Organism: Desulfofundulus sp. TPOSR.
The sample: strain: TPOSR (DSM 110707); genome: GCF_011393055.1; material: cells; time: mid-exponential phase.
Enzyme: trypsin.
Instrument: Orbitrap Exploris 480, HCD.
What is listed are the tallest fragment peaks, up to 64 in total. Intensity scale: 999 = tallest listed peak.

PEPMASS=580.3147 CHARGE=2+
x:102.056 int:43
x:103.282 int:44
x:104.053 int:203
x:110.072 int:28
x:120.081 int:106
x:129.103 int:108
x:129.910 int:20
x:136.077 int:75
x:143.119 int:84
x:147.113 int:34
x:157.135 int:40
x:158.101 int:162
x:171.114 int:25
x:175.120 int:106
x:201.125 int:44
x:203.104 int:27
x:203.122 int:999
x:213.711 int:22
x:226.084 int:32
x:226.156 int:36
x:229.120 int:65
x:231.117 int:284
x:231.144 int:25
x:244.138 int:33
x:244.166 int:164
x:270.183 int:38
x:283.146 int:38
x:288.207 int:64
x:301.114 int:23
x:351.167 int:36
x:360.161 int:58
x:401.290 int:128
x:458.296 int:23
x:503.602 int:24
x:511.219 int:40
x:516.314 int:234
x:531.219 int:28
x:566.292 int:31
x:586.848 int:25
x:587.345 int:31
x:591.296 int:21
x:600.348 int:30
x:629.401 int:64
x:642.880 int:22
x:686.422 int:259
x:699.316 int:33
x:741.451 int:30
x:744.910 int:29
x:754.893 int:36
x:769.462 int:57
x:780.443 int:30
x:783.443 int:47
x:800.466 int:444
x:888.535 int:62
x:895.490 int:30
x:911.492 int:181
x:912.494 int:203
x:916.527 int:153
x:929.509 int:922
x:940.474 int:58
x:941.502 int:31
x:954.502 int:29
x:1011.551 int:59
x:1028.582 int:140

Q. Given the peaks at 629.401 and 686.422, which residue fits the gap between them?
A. The distance between the peaks is 57.021, which fits the residue mass of glycine (G), 57.021.

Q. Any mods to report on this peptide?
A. Modifications to report: none.

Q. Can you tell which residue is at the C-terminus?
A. Arginine (R)

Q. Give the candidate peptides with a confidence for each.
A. MVENGIDIIR
P(correct): 99%

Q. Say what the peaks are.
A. y1 at 175.12, y2 at 288.21, y3 at 401.29, y4 at 516.31, y5 at 629.40, y6 at 686.42, y7 at 800.47, y8 at 929.51, y9 at 1028.58, b2 at 231.12, b3 at 360.16, b5 at 531.22, y7-NH3 at 783.44, y8-H2O at 911.49, y9-NH3 at 1011.55, a2 at 203.12, int. GI-CO at 143.12, int. GI at 171.11, int. VE-CO at 201.13, int. VE at 229.12, int. ENG at 301.11, Imm-E at 102.06, Imm-M at 104.05, y8-H2O isotope at 912.49

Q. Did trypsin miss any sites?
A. Missed sites: 0.

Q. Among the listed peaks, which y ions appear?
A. y1, y2, y3, y4, y5, y6, y7, y8 and y9.